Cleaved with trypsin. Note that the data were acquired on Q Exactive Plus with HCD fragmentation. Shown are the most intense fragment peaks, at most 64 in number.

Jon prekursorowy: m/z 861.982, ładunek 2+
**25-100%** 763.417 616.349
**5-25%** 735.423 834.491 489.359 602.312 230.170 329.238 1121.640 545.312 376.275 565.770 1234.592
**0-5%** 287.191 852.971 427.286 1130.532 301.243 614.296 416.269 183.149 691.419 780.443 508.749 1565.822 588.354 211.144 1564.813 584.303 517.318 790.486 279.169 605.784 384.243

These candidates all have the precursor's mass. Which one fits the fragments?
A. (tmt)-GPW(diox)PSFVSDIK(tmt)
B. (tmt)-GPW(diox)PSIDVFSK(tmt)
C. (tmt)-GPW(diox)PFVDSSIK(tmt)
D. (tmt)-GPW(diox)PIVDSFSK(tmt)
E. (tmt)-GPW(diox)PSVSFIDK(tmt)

A.

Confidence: 0.90
Ions assigned: 230.17 is intact tag, 287.19 is b1, 376.28 is y1, 384.24 is b2, 489.36 is y2, 584.30 is b3-H2O, 602.31 is b3, 691.42 is y4, 790.49 is y5, 852.97 is precursor-H2O++, 1121.64 is y8, 1234.59 is b9